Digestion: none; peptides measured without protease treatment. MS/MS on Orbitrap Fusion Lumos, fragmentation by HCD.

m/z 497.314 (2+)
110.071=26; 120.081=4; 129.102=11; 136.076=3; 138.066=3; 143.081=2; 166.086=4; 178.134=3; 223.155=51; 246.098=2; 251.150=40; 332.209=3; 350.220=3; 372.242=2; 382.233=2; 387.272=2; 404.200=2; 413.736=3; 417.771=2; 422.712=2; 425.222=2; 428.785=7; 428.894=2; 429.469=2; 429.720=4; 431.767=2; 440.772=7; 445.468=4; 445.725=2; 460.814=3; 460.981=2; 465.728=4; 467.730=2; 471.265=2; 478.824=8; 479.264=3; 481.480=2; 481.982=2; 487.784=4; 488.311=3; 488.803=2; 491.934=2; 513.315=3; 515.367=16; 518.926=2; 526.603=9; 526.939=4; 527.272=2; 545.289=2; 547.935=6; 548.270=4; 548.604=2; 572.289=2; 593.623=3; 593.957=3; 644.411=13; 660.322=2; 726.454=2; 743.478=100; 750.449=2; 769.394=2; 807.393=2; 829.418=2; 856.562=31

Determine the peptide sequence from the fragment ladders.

Precursor record: m/z 497.314 | charge 2+ | neutral mass 992.613 Da.

y series, read from the C-terminus, starting from water plus a proton (19.018):
y(n) 387.272: +368.254 = a gap of unknown composition
y(n) 515.367: +128.095 = K
y(n) 644.411: +129.044 = E
y(n) 743.478: +99.067 = V
y(n) 856.562: +113.084 = L/I
Delta mass, final y ion to intact peptide (MH+): 137.06 = H

b series (read from the N-terminus; start 1.007, a proton):
b2 251.150: +250.143 = a mass that would fit H + L/I
b3 350.220: +99.070 = V
b4 479.264: +129.044 = E

So far the sequence reads HLVEK<gap 368.254>, with masses in place of the unread parts. Each L may be isoleucine.

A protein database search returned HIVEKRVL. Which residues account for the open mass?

368.254 Da is RVL, whose residues add up to 368.254.
Peptide mass: 992.613 Da (calculated).

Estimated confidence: 0.99
Marked peaks: 743.478 is y6, 223.155 is a2, 251.150 is b2, 856.562 is y7, 110.071 is immonium H, 515.367 is y4, 644.411 is y5, 428.785 is y7^2, 332.209 is b3-H2O, 488.311 is precursor-H2O^2, 513.315 is internal-VEKR, 479.264 is b4, 350.220 is b3, 387.272 is y3, 488.803 is precursor-NH3^2, 382.233 is b6^2, 372.242 is y6^2, 726.454 is y6-NH3, 431.767 is b7^2